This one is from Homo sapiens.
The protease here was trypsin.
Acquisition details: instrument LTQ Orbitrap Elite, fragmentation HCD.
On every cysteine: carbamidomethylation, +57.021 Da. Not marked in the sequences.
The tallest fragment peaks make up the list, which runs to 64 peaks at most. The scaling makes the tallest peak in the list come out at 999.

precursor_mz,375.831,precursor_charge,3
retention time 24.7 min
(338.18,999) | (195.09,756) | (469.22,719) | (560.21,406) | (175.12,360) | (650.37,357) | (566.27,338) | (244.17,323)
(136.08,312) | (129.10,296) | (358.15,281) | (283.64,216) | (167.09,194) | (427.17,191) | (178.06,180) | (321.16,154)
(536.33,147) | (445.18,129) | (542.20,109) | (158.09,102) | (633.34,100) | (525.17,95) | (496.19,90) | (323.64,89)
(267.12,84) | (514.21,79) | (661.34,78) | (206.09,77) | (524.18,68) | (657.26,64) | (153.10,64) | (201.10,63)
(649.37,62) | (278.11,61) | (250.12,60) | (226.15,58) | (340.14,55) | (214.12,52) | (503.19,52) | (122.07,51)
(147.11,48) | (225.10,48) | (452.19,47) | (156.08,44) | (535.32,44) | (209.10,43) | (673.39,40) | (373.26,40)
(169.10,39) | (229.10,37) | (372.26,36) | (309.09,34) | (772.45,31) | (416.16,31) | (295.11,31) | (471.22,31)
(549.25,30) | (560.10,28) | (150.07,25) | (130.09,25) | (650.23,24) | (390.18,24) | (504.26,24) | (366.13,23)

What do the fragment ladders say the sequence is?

At charge 3+, a precursor m/z of 375.831 gives a neutral mass of 1124.471 Da.

y series (read from the C-terminus; start 19.018, water plus a proton):
y1 175.12: +156.10 = R
y2 338.18: +163.06 = Y
y3 469.22: +131.04 = M
y4 566.27: +97.05 = P
Whole peptide (MH+) minus the last y ion: 559.21 = a gap that this step does not resolve

We read the b series from the N-terminus, starting from a proton (1.007):
b2 195.09: +194.08 = possibly G + H (order not shown)
b3 358.15: +163.06 = Y
b4 445.18: +87.03 = S
b5 560.21: +115.03 = D
b6 657.26: +97.05 = P
Step from the final b ion to the whole peptide (MH+ - H2O): 450.21 = a gap that this step does not resolve

Putting the steps together: {194.08}YSDPMYR. This is not a full sequence.

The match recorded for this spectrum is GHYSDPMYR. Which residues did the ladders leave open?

The gap of 194.08 is GH, calculated 194.080.
Its calculated mass is 1124.471 Da, and the precursor gives 1124.471.

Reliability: near certain
Fragment assignments:
136.08 imm Y
158.09 y1-NH3
167.09 a2
175.12 y1
195.09 b2
201.10 internal-PM-CO
229.10 internal-PM
267.12 internal-MY-CO
283.64 y4^2
295.11 internal-MY
321.16 y2-NH3
338.18 y2
340.14 b3-H2O
358.15 b3
366.13 internal-YSD
427.17 b4-H2O
445.18 b4
452.19 y3-NH3
469.22 y3
503.19 internal-HYSD
542.20 b5-H2O
549.25 y4-NH3
560.21 b5
566.27 y4
657.26 b6